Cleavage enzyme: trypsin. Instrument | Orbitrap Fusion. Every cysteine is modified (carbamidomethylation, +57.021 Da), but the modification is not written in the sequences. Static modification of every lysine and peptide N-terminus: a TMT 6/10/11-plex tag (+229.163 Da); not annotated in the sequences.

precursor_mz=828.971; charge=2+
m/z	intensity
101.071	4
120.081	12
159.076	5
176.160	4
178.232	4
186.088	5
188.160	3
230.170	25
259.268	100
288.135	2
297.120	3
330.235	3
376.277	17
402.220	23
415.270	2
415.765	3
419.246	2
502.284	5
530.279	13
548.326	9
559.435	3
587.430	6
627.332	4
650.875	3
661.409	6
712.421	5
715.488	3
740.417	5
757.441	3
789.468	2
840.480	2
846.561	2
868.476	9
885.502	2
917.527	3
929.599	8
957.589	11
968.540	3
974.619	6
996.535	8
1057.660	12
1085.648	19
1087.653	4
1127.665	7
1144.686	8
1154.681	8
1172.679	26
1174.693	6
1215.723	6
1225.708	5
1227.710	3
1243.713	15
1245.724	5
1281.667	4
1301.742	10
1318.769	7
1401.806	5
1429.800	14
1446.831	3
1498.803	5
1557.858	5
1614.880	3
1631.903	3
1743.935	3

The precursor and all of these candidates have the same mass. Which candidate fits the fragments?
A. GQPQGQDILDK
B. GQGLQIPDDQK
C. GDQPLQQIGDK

Chosen: C (GDQPLQQIGDK). Matching b and y ions: 2 for A, 2 for B and 13 for C.

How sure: 99%
Peaks accounted for: 101.071 [immonium Q], 230.170 [intact tag], 376.277 [y1], 402.220 [b2], 502.284 [a3], 530.279 [b3], 548.326 [y3], 627.332 [b4], 661.409 [y4], 712.421 [a5], 740.417 [b5], 789.468 [y5], 840.480 [a6], 868.476 [b6], 917.527 [y6], 968.540 [a7], 996.535 [b7], 1127.665 [y8], 1281.667 [b10]